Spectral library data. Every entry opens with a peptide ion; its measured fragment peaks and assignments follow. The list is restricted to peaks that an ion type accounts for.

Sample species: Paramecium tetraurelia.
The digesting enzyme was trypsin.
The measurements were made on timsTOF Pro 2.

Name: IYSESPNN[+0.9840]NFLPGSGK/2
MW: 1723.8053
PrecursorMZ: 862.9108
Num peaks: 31
136.075 17 imm(Y)
204.134 3 y2
217.081 4 int SE
249.159 23 a2
251.101 4 int YS
277.153 14 b2
286.101 4 int SES-H2O
291.165 6 y3
299.134 4 int SPN
304.113 8 int SES
346.174 4 b3-H2O
348.187 4 y4
362.133 3 int YSE-H2O
364.185 4 b3
380.143 2 int YSE
427.229 8 y5-H2O
445.239 100 y5
467.174 3 int YSES
558.322 8 y6
701.322 5 int PNN[+0.9840]NFL
705.390 6 y7
819.437 12 y8
934.457 12 y9
1048.500 4 y10
1127.552 2 y11-H2O
1128.538 2 y11-NH3
1145.553 61 y11
1167.491 2 b10
1232.581 8 y12
1361.637 3 y13
1448.664 12 y14
How sure: 0.95